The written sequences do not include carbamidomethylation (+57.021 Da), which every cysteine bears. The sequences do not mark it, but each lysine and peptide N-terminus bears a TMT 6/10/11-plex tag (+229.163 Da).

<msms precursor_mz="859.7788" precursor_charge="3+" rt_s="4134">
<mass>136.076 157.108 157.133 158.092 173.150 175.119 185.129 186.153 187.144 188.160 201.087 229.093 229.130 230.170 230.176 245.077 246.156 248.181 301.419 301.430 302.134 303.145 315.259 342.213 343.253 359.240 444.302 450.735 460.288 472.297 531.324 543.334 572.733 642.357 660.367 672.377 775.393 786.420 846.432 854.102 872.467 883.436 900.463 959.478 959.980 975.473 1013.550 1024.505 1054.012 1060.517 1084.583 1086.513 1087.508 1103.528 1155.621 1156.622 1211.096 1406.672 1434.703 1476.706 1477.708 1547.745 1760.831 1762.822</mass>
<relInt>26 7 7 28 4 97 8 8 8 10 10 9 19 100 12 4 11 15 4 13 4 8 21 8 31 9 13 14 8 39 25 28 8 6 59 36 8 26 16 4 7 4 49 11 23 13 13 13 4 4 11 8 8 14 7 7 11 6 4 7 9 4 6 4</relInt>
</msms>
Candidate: LEAENNLAAYRQEADEATLAR
Certainty: 0.99
Matched intensity: 85%
Bonds covered: 19 of 20
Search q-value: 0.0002
Protein: Glial fibrillary acidic protein (Gfap, P03995)
Protein positions: 160-180
Neutral mass: 2576.315 Da
Stretches of unproven order: Y10-R11
Assigned peaks: imm. Y 136.076; y1-18 157.108; int LA-28 157.133; y1-17 158.092; y1 175.119; int LA 185.129; int EA 201.087; int NN 229.093; y2-17 229.130; tag ion 230.170; int DE 245.077; y2 246.156; int EAT 302.134; a1 315.259; y3-17 342.213; b1 343.253; y3 359.240; a2 444.302; y4 460.288; b2 472.297; y5 531.324; b3 543.334; y6-18 642.357; y6 660.367; b4 672.377; y7 775.393; b5 786.420; y8 846.432; prec-17^3 854.102; a6 872.467; b6-17 883.436; b6 900.463; b15^2 959.478; b15^2 iso1 959.980; y9 975.473; b7 1013.550; b8 1084.583; y10-17 1086.513; y10-17 iso1 1087.508; y10 1103.528; b9 1155.621; b9 iso1 1156.622; y13-17 1476.706; y13-17 iso1 1477.708; y14-17 1547.745

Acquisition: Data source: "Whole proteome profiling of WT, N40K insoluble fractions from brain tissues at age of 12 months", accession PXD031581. The biological source of the sample is Mus musculus. Sample details: run type: fraction series; material: hippocampus; time: 12 months of age; extract: RIPA-insoluble fraction (8 M urea, 2% SDS); tmt mix: wild type and N40K transgenic; fraction: 28. Protease for the digest: trypsin. Instrument and fragmentation method: Q Exactive HF, HCD.